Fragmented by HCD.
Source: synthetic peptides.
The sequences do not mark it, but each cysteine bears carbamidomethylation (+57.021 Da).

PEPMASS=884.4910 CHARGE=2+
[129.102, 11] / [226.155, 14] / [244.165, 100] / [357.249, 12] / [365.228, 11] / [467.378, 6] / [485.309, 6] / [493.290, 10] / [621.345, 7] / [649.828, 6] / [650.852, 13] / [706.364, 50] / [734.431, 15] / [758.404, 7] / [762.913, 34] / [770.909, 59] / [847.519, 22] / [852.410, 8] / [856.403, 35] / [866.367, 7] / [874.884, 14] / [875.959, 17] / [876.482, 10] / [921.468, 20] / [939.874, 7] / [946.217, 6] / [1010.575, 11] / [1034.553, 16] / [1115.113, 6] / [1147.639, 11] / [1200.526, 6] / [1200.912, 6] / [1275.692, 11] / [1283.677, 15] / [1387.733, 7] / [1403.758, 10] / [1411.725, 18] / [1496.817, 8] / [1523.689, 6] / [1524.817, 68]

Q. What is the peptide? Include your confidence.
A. KVHQQIIYGSEQIPK, probability 0.99

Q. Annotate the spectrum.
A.
  244.165 y2 +PK
  357.249 y3 +I
  485.309 y4 +Q
  758.404 y7 +GSE
  921.468 y8 +Y
  1034.553 y9 +I
  1147.639 y10 +I
  1275.692 y11 +Q
  1403.758 y12 +Q
  770.909 y13++ +H
  365.228 b3 +KVH
  493.290 b4 +Q
  621.345 b5 +Q
  734.431 b6 +I
  847.519 b7 +I
  1010.575 b8 +Y
  1283.677 b11 +GSE
  1411.725 b12 +Q
  706.364 b12++
  1524.817 b13 +I
  762.913 b13++
  129.102 y1-H2O
  226.155 y2-H2O
  1496.817 a13

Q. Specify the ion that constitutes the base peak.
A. The signal at m/z 244.165 corresponds to y2, namely the last 2 residues (PK), charge 1+.

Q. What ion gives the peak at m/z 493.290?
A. The peak at m/z 493.290 is the ion b4, which here means the first 4 residues (KVHQ), charge 1+.

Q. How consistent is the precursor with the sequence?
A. Computed m/z 884.4912, giving -0.3 ppm error.

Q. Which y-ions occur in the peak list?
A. y2, y3, y4, y7, y8, y9, y10, y11, y12 and y13.